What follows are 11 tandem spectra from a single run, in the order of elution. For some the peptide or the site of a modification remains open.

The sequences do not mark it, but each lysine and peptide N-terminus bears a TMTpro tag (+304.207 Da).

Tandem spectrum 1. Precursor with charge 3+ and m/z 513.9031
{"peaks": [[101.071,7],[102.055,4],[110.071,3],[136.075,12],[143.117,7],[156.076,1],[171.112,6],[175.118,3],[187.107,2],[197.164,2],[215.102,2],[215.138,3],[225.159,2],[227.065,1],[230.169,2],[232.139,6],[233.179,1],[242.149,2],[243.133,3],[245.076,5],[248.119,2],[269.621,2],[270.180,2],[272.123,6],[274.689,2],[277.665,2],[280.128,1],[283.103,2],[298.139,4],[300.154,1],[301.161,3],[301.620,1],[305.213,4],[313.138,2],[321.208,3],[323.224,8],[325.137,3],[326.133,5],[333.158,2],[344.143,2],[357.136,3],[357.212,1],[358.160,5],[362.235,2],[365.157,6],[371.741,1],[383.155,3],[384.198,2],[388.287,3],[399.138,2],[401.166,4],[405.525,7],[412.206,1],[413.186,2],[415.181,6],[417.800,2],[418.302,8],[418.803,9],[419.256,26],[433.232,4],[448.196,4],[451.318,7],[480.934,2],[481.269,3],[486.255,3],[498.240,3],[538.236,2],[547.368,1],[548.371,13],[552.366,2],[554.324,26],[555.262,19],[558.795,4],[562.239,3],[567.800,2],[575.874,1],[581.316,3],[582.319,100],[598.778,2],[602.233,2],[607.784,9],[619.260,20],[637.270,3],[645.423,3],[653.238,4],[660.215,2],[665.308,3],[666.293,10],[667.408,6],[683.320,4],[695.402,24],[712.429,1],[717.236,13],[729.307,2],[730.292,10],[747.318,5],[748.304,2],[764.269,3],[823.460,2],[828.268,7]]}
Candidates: {"GGYLQGNM[+15.9949]S[+79.9663]GR": "confident, 99%"}
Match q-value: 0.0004
Fragment annotation: y1+ (175.118), y2+ (232.139), y3+ (399.138), y5+ (660.215), y6+ (717.236), b1+ (362.235), b2+ (419.256), b3+ (582.319), b4+ (695.402), b5+ (823.460), y3-H3PO4+ (301.161), y4-H3PO4+ (448.196), y5-H3PO4+ (562.239), y6-H3PO4+ (619.260), y6-CH4SO+ (653.238), y7-H3PO4+ (747.318), y7-NH3+ (828.268), a3+ (554.324), a4+ (667.408), internal LQ (242.149), imm Q (101.071), imm Y (136.075), whole tag (305.213)

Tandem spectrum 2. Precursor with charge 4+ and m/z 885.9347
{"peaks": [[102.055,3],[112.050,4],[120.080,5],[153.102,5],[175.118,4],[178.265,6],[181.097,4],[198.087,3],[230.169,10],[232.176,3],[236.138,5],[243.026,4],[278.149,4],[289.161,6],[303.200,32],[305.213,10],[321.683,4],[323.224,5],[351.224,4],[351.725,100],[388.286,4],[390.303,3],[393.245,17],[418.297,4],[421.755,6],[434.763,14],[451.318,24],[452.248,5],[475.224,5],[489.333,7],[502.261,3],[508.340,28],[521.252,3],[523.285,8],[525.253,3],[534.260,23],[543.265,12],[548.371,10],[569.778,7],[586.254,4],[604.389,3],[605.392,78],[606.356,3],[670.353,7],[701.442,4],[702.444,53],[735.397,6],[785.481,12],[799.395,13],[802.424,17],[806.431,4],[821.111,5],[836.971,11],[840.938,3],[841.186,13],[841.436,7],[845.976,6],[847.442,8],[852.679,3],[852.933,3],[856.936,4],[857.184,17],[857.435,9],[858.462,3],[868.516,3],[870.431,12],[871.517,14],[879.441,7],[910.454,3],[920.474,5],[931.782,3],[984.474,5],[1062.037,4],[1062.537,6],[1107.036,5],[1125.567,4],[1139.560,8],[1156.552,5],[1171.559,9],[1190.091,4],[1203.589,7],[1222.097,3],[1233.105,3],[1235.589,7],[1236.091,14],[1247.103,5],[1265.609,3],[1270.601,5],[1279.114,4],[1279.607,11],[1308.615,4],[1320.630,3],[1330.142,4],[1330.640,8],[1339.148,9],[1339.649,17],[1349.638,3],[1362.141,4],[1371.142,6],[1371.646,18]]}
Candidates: {"M[+15.9949]AFEANTASTASVRPTQEEQSTT[+79.9663]PPGK": "probable, 95%"}
Fragment annotation: y1+ (451.318), y2+ (508.340), y3+ (605.392), y3++ (303.200), y4+ (702.444), y4++ (351.725), b1+ (452.248), b2+ (523.285), b3+ (670.353), b4+ (799.395), b5+ (870.431), b6+ (984.474), b8+ (1156.552), b14++ (879.441), b18++ (1107.036), b19++ (1171.559), b20++ (1235.589), b21++ (1279.114), y5-H3PO4+ (785.481), y5-H3PO4++ (393.245), b3-CH4SO+ (606.356), b4-CH4SO+ (735.397), b5-CH4SO+ (806.431), b6-CH4SO+ (920.474), b21-NH3++ (1270.601), b22-H2O++ (1320.630), b23-H3PO4++ (1371.142), imm E (102.055), imm F (120.080), whole tag (305.213), b20++ iso1 (1236.091), b21++ iso1 (1279.607), b23-H3PO4++ iso1 (1371.646)

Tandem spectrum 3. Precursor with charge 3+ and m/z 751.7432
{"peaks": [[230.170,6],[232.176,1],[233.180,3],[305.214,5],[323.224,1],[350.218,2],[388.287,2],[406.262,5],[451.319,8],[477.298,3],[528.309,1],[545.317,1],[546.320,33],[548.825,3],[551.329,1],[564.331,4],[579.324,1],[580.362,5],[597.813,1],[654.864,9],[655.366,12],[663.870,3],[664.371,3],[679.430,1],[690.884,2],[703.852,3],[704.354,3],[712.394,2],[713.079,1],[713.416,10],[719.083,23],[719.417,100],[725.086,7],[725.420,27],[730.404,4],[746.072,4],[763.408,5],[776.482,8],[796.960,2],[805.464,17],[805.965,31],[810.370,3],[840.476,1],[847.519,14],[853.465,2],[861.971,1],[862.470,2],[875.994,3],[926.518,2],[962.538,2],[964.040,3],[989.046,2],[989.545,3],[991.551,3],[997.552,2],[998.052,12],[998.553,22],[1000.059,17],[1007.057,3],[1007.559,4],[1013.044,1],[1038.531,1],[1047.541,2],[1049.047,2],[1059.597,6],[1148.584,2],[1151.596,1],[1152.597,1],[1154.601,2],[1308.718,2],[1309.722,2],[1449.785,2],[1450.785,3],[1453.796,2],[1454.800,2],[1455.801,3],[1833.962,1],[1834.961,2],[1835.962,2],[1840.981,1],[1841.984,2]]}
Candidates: {"TAS[+79.9663]PSPLRPDAPVEK": "probable, 85%", "TASPS[+79.9663]PLRPDAPVEK": "unlikely, 10%"}
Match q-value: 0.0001
Fragment annotation under the best match: y1+ (451.319), y2+ (580.362), y3+ (679.430), y4+ (776.482), y5+ (847.519), y6+ (962.538), y7+ (1059.597), y10++ (713.416), y12++ (805.464), b1+ (406.262), b2+ (477.298), b8++ (597.813), b10++ (703.852), b3-H3PO4+ (546.320), b5-H3PO4+ (730.404), b5-H2O+ (810.370), b8-H3PO4++ (548.825), b10-H3PO4+ (1308.718), b10-H3PO4++ (654.864), precursor-H3PO4+++ (719.083), precursor-NH3+++ (746.072), internal PSPLR (551.329), internal PLRPD (579.324), whole tag (305.214), b10-H3PO4++ iso1 (655.366), b10++ iso1 (704.354), y12++ iso1 (805.965), b10-H3PO4+ iso1 (1309.722)

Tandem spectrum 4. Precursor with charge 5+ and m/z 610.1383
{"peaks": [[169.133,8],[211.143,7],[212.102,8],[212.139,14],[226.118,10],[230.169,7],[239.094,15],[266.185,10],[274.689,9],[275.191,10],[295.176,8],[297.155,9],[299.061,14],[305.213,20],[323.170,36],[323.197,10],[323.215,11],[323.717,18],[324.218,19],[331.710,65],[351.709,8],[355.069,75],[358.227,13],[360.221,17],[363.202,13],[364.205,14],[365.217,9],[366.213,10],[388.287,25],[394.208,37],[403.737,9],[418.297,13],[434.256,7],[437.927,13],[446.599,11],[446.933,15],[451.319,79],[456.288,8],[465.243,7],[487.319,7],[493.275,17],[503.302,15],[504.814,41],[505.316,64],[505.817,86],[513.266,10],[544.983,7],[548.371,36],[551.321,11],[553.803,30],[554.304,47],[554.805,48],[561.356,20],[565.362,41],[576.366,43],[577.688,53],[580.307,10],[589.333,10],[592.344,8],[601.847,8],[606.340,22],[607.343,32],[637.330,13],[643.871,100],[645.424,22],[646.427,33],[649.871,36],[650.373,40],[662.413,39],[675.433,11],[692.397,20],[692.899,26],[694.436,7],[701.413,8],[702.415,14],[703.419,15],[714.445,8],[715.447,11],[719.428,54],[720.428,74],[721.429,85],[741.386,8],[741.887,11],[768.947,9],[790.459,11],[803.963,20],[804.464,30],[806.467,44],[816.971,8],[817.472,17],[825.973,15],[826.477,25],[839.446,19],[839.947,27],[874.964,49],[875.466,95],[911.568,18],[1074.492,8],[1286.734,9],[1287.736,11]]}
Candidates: {"LSAVSSRPTT[+79.9663]PPVAPPQAVSGPNK": "possible, 50%", "LSAVS[+79.9663]SRPTTPPVAPPQAVSGPNK": "unlikely, 20%", "LSAVSSRPT[+79.9663]TPPVAPPQAVSGPNK": "unlikely, 15%", "LSAVSS[+79.9663]RPTTPPVAPPQAVSGPNK": "unlikely, 10%"}
Fragment annotation under the best match: y1+ (451.319), y2+ (565.362), y3+ (662.413), y3++ (331.710), y4+ (719.428), y4++ (360.221), y5+ (806.467), y5++ (403.737), y10++ (649.871), b1+ (418.297), b3+ (576.366), b4+ (675.433), b7++ (503.302), b11++ (741.386), b13++ (839.446), b14++ (874.964), y3-NH3++ (323.197), y4-NH3+ (702.415), y4-NH3++ (351.709), y9-H2O++ (592.344), b2-H2O+ (487.319), b10-H3PO4+ (1286.734), b10-H3PO4++ (643.871), b11-H3PO4++ (692.397), b13-H3PO4++ (790.459), b14-H3PO4++ (825.973), a3+ (548.371), internal PQA (297.155), internal PPQ (323.170), internal PPVA (365.217), internal APPQ (394.208), internal PPQAV (493.275), internal PPQAVS (580.307), whole tag (305.213), y10++ iso1 (650.373), b11-H3PO4++ iso1 (692.899), b11++ iso1 (741.887), b14-H3PO4++ iso1 (826.477), b13++ iso1 (839.947), b14++ iso1 (875.466), b10-H3PO4+ iso1 (1287.736)

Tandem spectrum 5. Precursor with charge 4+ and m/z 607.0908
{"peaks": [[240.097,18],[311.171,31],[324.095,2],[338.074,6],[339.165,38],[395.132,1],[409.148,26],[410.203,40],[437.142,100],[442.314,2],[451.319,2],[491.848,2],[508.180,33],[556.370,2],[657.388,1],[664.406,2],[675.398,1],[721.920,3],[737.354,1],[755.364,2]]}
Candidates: {"SLTS[+79.9663]PLDDTEVKK": "likely, 65%", "S[+79.9663]LTSPLDDTEVKK": "unlikely, 10%", "SLT[+79.9663]SPLDDTEVKK": "unlikely, 10%"}
Fragment annotation under the best match: y1+ (451.319), y2++ (442.314), y3++ (491.848), y4++ (556.370), y6++ (664.406), y7++ (721.920), b4-H3PO4+ (675.398), b4-H2O+ (755.364)

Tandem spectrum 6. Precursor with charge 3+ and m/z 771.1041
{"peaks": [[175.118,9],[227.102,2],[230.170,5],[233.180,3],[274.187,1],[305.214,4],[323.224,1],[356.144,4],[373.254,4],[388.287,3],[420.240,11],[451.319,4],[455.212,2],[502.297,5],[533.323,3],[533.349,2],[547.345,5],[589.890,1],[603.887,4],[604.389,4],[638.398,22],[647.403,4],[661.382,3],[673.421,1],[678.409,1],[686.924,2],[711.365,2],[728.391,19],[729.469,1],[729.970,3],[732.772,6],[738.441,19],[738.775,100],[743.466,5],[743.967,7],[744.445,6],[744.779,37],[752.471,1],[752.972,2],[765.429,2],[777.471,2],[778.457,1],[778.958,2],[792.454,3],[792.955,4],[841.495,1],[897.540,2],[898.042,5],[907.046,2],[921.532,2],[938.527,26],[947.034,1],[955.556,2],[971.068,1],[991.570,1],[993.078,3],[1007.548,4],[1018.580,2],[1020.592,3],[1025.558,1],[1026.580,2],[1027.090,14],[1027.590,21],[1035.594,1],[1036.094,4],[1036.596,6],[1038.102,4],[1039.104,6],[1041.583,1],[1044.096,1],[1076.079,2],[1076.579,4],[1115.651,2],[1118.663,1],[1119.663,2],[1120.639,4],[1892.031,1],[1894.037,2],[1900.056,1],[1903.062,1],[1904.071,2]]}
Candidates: {"DIQKLS[+79.9663]PIPEEVVR": "confident, 99%"}
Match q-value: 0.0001
Fragment annotation: y1+ (175.118), y2+ (274.187), y3+ (373.254), y4+ (502.297), y6+ (728.391), y8+ (938.527), b1+ (420.240), b2+ (533.323), b3+ (661.382), b4++ (547.345), b5++ (603.887), b8++ (792.454), y6-NH3+ (711.365), y9-H3PO4+ (1007.548), y10-H3PO4+ (1120.639), y13-H3PO4++ (897.540), b6-H3PO4++ (638.398), b7-H3PO4++ (686.924), b8-H3PO4++ (743.466), precursor-H3PO4+++ (738.441), precursor-NH3+++ (765.429), internal PEE (356.144), internal PEEV (455.212), whole tag (305.214), b5++ iso1 (604.389), b8-H3PO4++ iso1 (743.967), b8++ iso1 (792.955)

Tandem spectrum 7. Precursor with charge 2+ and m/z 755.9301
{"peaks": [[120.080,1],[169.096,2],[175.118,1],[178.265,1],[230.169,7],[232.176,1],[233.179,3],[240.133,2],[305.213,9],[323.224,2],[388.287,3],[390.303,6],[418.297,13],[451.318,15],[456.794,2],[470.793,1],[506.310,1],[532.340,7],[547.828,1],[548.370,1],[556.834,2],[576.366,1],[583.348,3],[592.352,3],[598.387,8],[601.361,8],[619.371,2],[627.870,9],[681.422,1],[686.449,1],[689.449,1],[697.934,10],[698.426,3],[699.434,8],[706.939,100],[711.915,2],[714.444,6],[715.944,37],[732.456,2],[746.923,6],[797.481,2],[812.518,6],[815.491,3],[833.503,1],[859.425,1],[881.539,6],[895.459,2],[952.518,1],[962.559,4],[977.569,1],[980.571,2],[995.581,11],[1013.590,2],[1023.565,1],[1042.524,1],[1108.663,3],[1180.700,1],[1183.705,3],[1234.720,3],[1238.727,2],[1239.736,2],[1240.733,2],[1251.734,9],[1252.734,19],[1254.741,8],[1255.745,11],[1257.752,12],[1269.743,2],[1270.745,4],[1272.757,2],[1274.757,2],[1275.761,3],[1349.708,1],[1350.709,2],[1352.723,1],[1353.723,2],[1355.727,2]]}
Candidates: {"INS[+79.9663]LTFK": "confident, 99%"}
Fragment annotation: y1+ (451.318), y2+ (598.387), y3+ (699.434), y4+ (812.518), b1+ (418.297), b2+ (532.340), y3-H2O+ (681.422), y5-H3PO4+ (881.539), y6-H3PO4+ (995.581), b3-H3PO4+ (601.361), b4-H3PO4+ (714.444), b5-H3PO4+ (815.491), b5-H2O+ (895.459), b6-H3PO4+ (962.559), b6-H2O+ (1042.524), a1+ (390.303), precursor-H3PO4++ (706.939), precursor-H2O++ (746.923), imm F (120.080), whole tag (305.213)

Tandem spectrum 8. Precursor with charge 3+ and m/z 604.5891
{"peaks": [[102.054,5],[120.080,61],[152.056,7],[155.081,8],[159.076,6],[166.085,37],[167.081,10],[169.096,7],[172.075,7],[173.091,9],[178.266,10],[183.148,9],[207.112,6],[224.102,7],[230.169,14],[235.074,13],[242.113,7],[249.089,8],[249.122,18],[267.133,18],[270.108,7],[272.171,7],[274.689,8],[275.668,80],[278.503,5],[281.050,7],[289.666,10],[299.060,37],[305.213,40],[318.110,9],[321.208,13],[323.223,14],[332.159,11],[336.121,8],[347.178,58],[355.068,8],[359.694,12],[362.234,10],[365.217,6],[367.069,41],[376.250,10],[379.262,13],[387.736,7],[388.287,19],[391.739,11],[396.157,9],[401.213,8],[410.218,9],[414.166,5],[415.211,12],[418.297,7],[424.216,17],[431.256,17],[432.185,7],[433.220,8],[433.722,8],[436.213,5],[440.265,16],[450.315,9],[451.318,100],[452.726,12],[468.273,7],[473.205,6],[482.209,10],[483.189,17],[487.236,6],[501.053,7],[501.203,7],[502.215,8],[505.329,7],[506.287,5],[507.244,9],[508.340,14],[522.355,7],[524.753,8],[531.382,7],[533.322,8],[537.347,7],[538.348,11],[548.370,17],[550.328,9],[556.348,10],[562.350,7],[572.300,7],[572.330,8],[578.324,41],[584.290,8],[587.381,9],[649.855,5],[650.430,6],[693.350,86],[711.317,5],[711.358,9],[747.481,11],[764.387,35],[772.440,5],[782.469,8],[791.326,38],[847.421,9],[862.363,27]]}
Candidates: {"GS[+79.9663]FDATGSGFSM[+15.9949]TF": "confident, 99%"}
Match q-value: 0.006
Fragment annotation: y1+ (166.085), y2+ (267.133), y3+ (414.166), y4+ (501.203), b1+ (362.234), b4+ (791.326), b5+ (862.363), y2-H2O+ (249.122), y3-H2O+ (396.157), y4-H2O+ (483.189), b2-H3PO4+ (431.256), b3-H3PO4+ (578.324), b4-H3PO4+ (693.350), b5-H3PO4+ (764.387), internal SM[+15.9949]T-H2O (318.110), internal SM[+15.9949]T (336.121), imm F (120.080), whole tag (305.213)

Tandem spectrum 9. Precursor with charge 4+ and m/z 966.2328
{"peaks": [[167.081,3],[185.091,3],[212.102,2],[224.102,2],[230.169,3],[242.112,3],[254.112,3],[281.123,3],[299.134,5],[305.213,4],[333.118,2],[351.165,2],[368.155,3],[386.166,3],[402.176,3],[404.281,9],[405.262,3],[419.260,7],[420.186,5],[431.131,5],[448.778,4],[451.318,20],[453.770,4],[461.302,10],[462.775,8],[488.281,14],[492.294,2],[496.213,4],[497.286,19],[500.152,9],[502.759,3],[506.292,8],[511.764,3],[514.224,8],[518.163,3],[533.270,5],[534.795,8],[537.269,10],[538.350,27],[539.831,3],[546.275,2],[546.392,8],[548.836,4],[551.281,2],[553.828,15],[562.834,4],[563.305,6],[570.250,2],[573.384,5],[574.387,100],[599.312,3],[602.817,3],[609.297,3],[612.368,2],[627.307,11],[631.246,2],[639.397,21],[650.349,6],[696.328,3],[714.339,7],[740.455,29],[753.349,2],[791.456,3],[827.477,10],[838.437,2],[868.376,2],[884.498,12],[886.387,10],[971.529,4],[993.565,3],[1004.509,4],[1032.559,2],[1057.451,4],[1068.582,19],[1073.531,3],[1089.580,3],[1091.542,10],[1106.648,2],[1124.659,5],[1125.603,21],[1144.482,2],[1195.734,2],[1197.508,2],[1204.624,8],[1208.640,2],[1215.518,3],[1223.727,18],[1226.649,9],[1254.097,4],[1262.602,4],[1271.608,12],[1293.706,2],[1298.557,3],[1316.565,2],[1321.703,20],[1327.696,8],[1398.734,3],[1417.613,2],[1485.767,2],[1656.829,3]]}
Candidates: {"VGLPS[+79.9663]PSSLVPGGSSQLSGNGNSATTGPSGSTTSK": "probable, 90%"}
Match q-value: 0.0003
Fragment annotation: y1+ (451.318), y2+ (538.350), y3+ (639.397), y5+ (827.477), y6+ (884.498), y7+ (971.529), y8+ (1068.582), y8++ (534.795), y9+ (1125.603), y9++ (563.305), y10+ (1226.649), y11+ (1327.696), y12+ (1398.734), y13+ (1485.767), y15+ (1656.829), b1+ (404.281), b2+ (461.302), b3+ (574.387), b5+ (838.437), b10+ (1321.703), y10-H2O+ (1208.640), y25-NH3++ (1262.602), b7-H2O+ (1004.509), b8-H2O+ (1091.542), b9-H3PO4+ (1124.659), b9-H2O+ (1204.624), b10-H3PO4+ (1223.727), a3+ (546.392), a10+ (1293.706), internal PS-H2O (167.081), internal PS (185.091), internal PGG (212.102), internal GPS-H2O (224.102), internal GPS (242.112), internal PGGS (299.134), internal PGGSS (386.166), internal PGGSSQ (514.224), whole tag (305.213)

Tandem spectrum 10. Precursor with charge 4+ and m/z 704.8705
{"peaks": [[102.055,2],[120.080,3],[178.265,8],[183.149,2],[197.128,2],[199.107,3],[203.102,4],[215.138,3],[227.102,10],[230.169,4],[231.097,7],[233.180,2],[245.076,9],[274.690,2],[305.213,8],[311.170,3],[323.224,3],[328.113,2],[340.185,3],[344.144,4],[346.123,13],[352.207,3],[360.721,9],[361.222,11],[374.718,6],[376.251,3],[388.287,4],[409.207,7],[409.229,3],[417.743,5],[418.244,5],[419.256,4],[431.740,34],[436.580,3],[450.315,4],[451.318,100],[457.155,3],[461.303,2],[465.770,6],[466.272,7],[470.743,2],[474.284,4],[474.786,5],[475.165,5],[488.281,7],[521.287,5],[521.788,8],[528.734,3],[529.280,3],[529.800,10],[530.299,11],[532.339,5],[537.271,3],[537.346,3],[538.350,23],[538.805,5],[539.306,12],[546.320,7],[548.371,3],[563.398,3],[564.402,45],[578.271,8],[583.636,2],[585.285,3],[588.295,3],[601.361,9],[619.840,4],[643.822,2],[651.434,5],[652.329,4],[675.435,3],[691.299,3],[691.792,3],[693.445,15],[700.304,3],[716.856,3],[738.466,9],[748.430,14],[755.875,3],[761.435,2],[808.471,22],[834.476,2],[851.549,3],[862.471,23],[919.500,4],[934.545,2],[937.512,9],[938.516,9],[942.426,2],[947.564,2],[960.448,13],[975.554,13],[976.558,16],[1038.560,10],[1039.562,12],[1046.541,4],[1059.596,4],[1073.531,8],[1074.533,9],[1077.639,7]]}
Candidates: {"ATS[+79.9663]PSNNVDEVQIPEISLSK": "probable, 85%", "AT[+79.9663]SPSNNVDEVQIPEISLSK": "unlikely, 10%", "ATSPS[+79.9663]NNVDEVQIPEISLSK": "unlikely, 5%"}
Fragment annotation under the best match: y1+ (451.318), y2+ (538.350), y3+ (651.434), y4+ (738.466), y5+ (851.549), y7+ (1077.639), y16++ (1038.560), b1+ (376.251), b6+ (942.426), y4-NH3++ (361.222), b3-H3PO4+ (546.320), internal IPE (340.185), internal VDE (344.144), imm E (102.055), whole tag (305.213)

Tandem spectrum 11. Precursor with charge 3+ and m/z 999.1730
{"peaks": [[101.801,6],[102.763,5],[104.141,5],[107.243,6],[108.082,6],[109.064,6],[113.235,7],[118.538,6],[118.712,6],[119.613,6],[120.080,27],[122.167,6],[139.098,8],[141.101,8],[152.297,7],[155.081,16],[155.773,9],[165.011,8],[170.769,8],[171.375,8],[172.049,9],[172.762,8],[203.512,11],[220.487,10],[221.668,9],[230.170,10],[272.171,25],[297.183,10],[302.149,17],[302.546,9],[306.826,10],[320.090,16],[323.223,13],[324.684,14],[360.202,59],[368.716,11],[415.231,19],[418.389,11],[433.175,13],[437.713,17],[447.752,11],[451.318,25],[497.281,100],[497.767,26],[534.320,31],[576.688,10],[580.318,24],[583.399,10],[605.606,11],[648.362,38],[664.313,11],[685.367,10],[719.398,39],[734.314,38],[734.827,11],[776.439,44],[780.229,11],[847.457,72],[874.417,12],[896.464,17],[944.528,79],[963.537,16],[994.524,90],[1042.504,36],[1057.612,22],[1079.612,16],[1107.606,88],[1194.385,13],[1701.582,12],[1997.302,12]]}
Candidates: {"TGANAQFLPGFLM[+15.9949]GDLPAPVT[+79.9663]PQPR": "confident, 99%"}
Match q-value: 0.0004
Fragment annotation: y2+ (272.171), y4+ (497.281), y7+ (874.417), y7++ (437.713), y9+ (1042.504), b3+ (534.320), b4+ (648.362), b5+ (719.398), b6+ (847.457), b7+ (994.524), b8+ (1107.606), y5-H3PO4+ (580.318), y7-H3PO4+ (776.439), y9-H3PO4+ (944.528), y10-H3PO4+ (1057.612), a8+ (1079.612), internal PG (155.081), internal PGF (302.149), internal M[+15.9949]GD (320.090), internal FLPG (415.231), internal LM[+15.9949]GD (433.175), imm F (120.080)

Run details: The sample: fraction: 1. The digest was prepared with trypsin. The spectra were recorded with HCD fragmentation.